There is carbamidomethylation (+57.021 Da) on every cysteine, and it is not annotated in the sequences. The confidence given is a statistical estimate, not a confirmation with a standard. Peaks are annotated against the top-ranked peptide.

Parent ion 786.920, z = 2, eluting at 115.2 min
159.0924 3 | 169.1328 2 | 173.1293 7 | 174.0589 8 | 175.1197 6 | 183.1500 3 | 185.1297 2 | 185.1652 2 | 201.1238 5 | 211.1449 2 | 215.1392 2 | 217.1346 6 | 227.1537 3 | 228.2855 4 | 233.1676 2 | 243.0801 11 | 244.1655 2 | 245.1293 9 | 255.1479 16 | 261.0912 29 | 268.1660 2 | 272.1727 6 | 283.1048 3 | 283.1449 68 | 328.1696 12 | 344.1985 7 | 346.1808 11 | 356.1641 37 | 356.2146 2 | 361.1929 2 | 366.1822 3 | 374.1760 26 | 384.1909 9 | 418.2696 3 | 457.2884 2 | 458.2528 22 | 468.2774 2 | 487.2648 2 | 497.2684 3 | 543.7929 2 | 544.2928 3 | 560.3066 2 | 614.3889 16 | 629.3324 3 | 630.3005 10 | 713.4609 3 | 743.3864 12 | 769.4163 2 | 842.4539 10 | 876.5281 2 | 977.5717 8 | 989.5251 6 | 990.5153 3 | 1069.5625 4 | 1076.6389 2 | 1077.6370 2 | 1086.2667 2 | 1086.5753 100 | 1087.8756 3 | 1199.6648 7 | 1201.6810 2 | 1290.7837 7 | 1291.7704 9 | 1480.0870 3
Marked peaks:
- y1+, 175.1197
- y2+, 272.1727
- y3+, 458.2528
- y5+, 630.3005
- y6+, 743.3864
- y7+, 842.4539
- y8+, 989.5251
- y9+, 1086.5753
- y9++, 543.7929
- y10+, 1199.6648
- b1+, 174.0589
- b2+, 261.0912
- b3+, 374.1760
- b4+, 487.2648
- y2-NH3+, 255.1479
- b2-H2O+, 243.0801
- b3-H2O+, 356.1641
- a3+, 346.1808
- int(SL-CO), 173.1293
- int(LP-CO), 183.1500
- int(SL), 201.1238
- int(LP), 211.1449
- int(PF-CO), 217.1346
- int(PF), 245.1293
- int(PFV), 344.1985
- int(PFVLGD), 629.3324
- imm W, 159.0924
Proposed peptides:
* (+42.01)-MSLLPFVLGDWPR | 99%
Mods: acetylation on the N-terminus
Calculated mass: 1571.8170 Da
Matched intensity: 64%
Bonds covered: 11 of 12
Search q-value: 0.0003
Source protein: Heat shock protein 20.8 (Hsp20.8A, Q9GN07)
Species: Bombyx mori
Precursor neutral mass: 1571.825 Da

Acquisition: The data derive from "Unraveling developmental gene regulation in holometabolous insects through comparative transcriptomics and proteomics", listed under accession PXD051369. Species of origin: Bombyx mori. Recorded for this sample: material: whole animal; time: pupa, day 3 post-pupation; stage: pupa. The digestion used trypsin. Instrument: Orbitrap Exploris 480 (fragmentation by HCD).